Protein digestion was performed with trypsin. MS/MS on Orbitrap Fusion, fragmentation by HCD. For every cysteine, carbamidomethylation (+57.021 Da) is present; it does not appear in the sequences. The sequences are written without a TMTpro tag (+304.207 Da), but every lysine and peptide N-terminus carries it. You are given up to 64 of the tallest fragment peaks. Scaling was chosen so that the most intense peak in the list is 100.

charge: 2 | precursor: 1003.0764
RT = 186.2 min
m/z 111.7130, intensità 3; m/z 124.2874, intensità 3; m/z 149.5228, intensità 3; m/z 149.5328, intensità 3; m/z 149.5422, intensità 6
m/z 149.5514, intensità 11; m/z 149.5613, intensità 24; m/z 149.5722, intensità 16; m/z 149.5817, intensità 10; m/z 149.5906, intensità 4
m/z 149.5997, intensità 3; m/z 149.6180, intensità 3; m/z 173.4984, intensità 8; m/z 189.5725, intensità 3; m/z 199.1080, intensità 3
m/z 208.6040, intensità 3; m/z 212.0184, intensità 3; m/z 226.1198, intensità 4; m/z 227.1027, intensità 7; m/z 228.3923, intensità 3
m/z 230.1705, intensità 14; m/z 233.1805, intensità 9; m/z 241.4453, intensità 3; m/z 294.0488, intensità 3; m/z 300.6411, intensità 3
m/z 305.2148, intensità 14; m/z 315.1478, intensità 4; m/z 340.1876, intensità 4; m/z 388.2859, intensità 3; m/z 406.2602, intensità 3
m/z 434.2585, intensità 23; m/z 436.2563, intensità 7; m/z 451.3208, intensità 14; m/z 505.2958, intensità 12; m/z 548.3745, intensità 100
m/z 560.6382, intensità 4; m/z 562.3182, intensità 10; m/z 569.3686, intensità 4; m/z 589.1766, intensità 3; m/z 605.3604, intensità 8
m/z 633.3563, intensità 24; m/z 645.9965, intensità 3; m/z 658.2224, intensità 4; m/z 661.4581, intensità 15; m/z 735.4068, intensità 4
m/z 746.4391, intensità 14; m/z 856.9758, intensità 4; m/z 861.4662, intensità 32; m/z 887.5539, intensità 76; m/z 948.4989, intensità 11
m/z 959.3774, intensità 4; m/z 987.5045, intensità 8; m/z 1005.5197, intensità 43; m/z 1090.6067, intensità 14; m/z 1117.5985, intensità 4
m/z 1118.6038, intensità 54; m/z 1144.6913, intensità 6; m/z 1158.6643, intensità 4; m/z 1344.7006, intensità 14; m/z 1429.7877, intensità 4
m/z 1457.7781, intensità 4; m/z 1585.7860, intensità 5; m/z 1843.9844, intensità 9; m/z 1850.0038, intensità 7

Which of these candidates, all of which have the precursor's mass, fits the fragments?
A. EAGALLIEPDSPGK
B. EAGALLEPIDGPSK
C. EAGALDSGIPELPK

Choice C, EAGALDSGIPELPK.

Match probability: 99%
Assigned peaks:
m/z 548.3745: y2
m/z 887.5539: y5
m/z 1118.6038: b9
m/z 1005.5197: b8
m/z 861.4662: b6
m/z 633.3563: b4
m/z 434.2585: b1
m/z 661.4581: y3
m/z 1090.6067: a9
m/z 451.3208: y1
m/z 305.2148: intact tag
m/z 1344.7006: b11
m/z 746.4391: b5
m/z 505.2958: b2
m/z 948.4989: b7
m/z 562.3182: b3
m/z 605.3604: a4
m/z 987.5045: b8-H2O
m/z 227.1027: int. PE
m/z 1144.6913: y8
m/z 1429.7877: a12
m/z 340.1876: int. IPE
m/z 1457.7781: b12
m/z 406.2602: a1
m/z 199.1080: int. PE-CO